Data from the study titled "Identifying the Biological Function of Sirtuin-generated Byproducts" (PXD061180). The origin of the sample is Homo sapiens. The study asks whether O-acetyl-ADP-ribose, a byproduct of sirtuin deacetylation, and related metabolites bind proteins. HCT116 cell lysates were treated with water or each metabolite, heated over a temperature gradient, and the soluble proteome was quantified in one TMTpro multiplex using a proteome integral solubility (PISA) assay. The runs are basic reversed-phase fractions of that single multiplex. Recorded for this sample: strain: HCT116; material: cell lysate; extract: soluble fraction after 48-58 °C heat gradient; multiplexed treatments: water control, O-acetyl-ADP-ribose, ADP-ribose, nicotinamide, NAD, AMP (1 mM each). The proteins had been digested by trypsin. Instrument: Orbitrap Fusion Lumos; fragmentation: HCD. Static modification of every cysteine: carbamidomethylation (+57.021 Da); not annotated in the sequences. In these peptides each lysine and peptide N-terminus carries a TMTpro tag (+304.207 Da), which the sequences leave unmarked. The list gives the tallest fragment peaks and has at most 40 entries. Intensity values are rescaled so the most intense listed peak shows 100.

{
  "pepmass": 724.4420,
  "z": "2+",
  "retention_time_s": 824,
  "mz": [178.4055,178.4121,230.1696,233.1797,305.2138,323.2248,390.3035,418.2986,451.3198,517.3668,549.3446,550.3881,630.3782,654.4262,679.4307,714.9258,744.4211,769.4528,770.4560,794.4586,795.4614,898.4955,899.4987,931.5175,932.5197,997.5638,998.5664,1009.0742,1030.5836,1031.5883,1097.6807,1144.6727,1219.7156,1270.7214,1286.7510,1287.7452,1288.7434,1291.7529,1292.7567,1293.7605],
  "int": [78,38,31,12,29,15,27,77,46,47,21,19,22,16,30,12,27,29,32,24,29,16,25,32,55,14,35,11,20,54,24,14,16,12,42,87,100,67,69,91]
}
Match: IVHDEVK [high, 99%]
Modified residues: only the fixed ones; Chemical formula: C53[13C]14H112N12[15N]4O18; Mass error: +0.2 ppm; Explained intensity: 30%; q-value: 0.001; Protein match: Proteasome subunit alpha type-3 (PSMA3, P25788); Residues: 200-206; Protein's organism: Homo sapiens; Observed mass: 1446.869 Da
Identified fragments: 451.3198 (y1) | 550.3881 (y2) | 679.4307 (y3) | 794.4586 (y4) | 931.5175 (y5) | 1030.5836 (y6) | 418.2986 (b1) | 517.3668 (b2) | 654.4262 (b3) | 769.4528 (b4) | 898.4955 (b5) | 997.5638 (b6) | 390.3035 (a1) | 305.2138 (tag ion)